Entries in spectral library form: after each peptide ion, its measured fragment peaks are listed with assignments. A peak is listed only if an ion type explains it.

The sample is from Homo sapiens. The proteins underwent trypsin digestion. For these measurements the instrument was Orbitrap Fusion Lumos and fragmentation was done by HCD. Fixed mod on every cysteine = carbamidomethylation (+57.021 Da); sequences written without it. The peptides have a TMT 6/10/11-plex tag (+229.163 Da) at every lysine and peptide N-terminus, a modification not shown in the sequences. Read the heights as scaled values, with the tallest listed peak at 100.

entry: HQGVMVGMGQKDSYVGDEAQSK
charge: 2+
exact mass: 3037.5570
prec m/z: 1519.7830
230.170   100 [tag ion]
367.229   55 [b1]
376.276   39 [y1]
463.309   50 [y2]
495.286   33 [b2]
552.312   39 [b3]
651.378   63 [b4]
662.399   31 [y4]
773.430   17 [y5-H2O]
782.421   76 [b5]
791.447   83 [y5]
881.488   47 [b6]
963.492   63 [y7]
1062.570   22 [y8]
1069.556   31 [b8]
1124.564   41 [b17(2+)]
1312.656   78 [y10]
1510.784   38 [precursor-H2O(2+)]
1511.253   32 [precursor-NH3(2+)]
1726.906   31 [b12]
Assignment confidence: 99%